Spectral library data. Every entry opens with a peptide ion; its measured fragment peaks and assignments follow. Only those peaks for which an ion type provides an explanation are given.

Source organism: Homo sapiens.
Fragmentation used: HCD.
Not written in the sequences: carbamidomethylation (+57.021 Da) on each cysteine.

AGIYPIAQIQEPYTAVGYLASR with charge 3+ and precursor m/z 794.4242
136.076:0.236 [Y immonium]
175.120:0.096 [y1]
183.150:0.094 [internal PI-CO]
200.104:0.051 [internal AQ]
211.145:0.062 [internal PI]
233.129:0.186 [internal YP-CO]
242.151:0.301 [b3]
258.109:0.055 [internal QE]
261.124:0.097 [internal YP]
262.152:0.129 [y2]
282.182:0.068 [internal PIA]
333.190:0.152 [y3]
334.177:0.066 [internal GIY]
344.162:0.252 [internal PYT-H2O]
362.172:0.064 [internal PYT]
371.194:0.079 [internal IQE]
377.220:0.107 [a4]
405.214:0.095 [b4]
410.242:0.143 [internal PIAQ]
446.276:0.137 [y4]
523.326:0.084 [internal PIAQI]
609.338:0.235 [y5]
615.355:0.061 [b6]
651.388:0.062 [internal PIAQIQ]
666.360:1.000 [y6]
686.388:0.061 [b7]
765.429:0.432 [y7]
814.451:0.076 [b8]
836.466:0.234 [y8]
937.514:0.235 [y9]
1100.579:0.053 [y10]
1179.622:0.051 [y11-H2O]
1184.640:0.093 [b11]
1197.634:0.186 [y11]
How sure: almost certain

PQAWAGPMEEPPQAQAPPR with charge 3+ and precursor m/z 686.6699
175.119:0.084 [y1]
226.120:0.125 [b2]
255.146:0.069 [y2-NH3]
272.173:0.027 [y2]
297.157:0.147 [b3]
323.172:0.058 [internal PPQ]
352.200:0.046 [y3-NH3]
358.147:0.045 [internal PME]
369.226:0.259 [y3]
425.216:0.046 [internal PQAQ]
432.739:0.149 [y8²⁺]
440.264:0.118 [y4]
455.243:0.068 [a4]
481.267:1.000 [y9²⁺]
483.237:0.080 [b4]
526.280:0.043 [a5]
554.277:0.113 [b5]
568.325:0.094 [y5]
593.304:0.048 [internal PPQAQA]
611.296:0.161 [b6]
639.360:0.157 [y6]
767.416:0.061 [y7]
839.389:0.066 [b8]
864.473:0.353 [y8]
961.525:0.452 [y9]
968.434:0.059 [b9]
1097.470:0.111 [b10]
How sure: almost certain

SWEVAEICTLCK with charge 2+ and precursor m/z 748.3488
129.102:0.090 [y1-H2O]
133.043:0.081 [C(cam) immonium]
143.118:0.081 [internal VA-CO]
147.112:0.092 [y1]
159.091:0.228 [W immonium]
171.113:0.099 [internal VA]
201.123:0.193 [internal EV-CO]
229.118:0.081 [internal EV]
246.123:0.788 [a2]
274.118:1.000 [b2]
300.155:0.089 [internal EVA]
307.142:0.264 [y2]
403.161:0.538 [b3]
420.228:0.102 [y3]
521.275:0.120 [y4]
681.306:0.249 [y5]
794.390:0.199 [y6]
923.430:0.242 [y7]
994.469:0.542 [y8]
1093.536:0.252 [y9]
1222.580:0.242 [y10]
How sure: almost certain

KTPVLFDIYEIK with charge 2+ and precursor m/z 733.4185
120.081:0.245 [F immonium]
129.102:1.000 [y1-H2O]
136.076:0.086 [Y immonium]
147.113:0.168 [y1]
169.133:0.241 [internal PV-CO]
197.128:0.192 [internal PV]
212.139:0.076 [b2-H2O]
230.149:0.249 [b2]
260.196:0.158 [y2]
310.177:0.057 [b3-NH3]
310.212:0.151 [internal PVL]
618.847:0.352 [y10²⁺]
660.866:0.068 [y11-NH3²⁺]
724.411:0.087 [precursor-H2O²⁺]
780.406:0.085 [y6]
927.482:0.242 [y7]
1040.569:0.483 [y8]
1139.624:0.131 [y9]
1236.677:0.809 [y10]
How sure: almost certain

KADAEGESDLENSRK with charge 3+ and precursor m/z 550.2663
129.102:0.684 [y1-H2O]
147.113:0.118 [y1]
159.076:0.161 [internal AD-CO]
173.092:0.133 [internal AE-CO]
183.113:0.103 [b2-NH3]
187.071:0.356 [internal AD]
201.087:0.133 [internal AE]
258.108:0.155 [internal ADA]
297.156:0.120 [b3-H2O]
308.164:0.109 [y5-H2O²⁺]
315.166:0.152 [b3]
316.114:0.107 [internal DAE]
373.711:0.198 [y6²⁺]
386.203:0.121 [b4]
390.246:0.221 [y3]
474.741:0.107 [y8²⁺]
487.261:0.159 [y4-NH3]
504.289:0.794 [y4]
515.246:0.231 [b5]
572.267:0.235 [b6]
615.321:0.176 [y5-H2O]
616.303:0.155 [y5-NH3]
633.331:1.000 [y5]
701.310:0.237 [b7]
746.416:0.434 [y6]
861.443:0.221 [y7]
885.358:0.105 [b9-H2O]
903.369:0.538 [b9]
948.475:0.264 [y8]
1134.539:0.142 [y10]
How sure: almost certain